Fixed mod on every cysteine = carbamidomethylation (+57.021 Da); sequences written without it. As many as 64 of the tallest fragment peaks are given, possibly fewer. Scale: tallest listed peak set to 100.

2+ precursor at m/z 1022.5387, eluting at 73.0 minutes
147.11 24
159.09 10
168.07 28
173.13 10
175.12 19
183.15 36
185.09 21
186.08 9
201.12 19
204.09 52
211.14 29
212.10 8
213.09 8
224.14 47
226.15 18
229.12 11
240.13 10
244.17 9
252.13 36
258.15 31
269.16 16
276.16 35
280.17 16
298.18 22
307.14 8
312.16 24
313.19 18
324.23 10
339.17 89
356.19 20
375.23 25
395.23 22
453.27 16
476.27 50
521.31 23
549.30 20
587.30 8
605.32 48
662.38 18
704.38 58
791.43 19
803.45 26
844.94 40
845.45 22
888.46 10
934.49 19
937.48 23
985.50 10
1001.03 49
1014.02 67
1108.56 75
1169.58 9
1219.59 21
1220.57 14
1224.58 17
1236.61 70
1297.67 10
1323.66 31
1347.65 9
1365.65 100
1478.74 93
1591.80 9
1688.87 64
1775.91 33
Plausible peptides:
1. K[Carbamyl]PSPILEQSSMVVETVEK	90%
Theoretical neutral mass: 2043.0558 Da
Mass error: +3.4 ppm
Explained intensity: 76%
From protein: Filamin-A (DPMN_032751, A0A9D4RKE0)
Residues: 728-745
Measured neutral mass: 2043.063 Da
Residues the ladder does not order: K1-P2, P4-I5
Peak identities: 1365.65 = y12 | 1478.74 = y13 | 339.17 = b3-NH3 | 1108.56 = y10 | 1236.61 = y11 | 1014.02 = parent-NH3(2+) | 1688.87 = y15 | 704.38 = y6 | 476.27 = y4 | 605.32 = y5 | 844.94 = y15(2+) | 252.13 = b2-NH3 | 183.15 = internal PI-CO | 276.16 = y2 | 1775.91 = y16 | 258.15 = y2-H2O | 1323.66 = b12-NH3 | 211.14 = internal PI | 803.45 = y7 | 375.23 = y3 | 147.11 = y1 | 395.23 = internal PSPI | 298.18 = internal SPI | 185.09 = internal PS | 1219.59 = y11-NH3 | 549.30 = b5-NH3 | 356.19 = b3 | 201.12 = internal TV | 934.49 = y8 | 791.43 = b7-NH3 | 662.38 = b6-NH3 | 1224.58 = b11-NH3 | 453.27 = internal PILE | 280.17 = internal SPI-H2O | 269.16 = b2 | 229.12 = internal VE | 173.13 = internal TV-CO | 324.23 = internal PIL | 888.46 = y16(2+) | 1347.65 = y12-H2O | 587.30 = y5-H2O

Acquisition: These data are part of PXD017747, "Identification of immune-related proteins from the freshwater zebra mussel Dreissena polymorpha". The specimen is from Dreissena polymorpha. The protease here was trypsin. MS used: Q Exactive HF.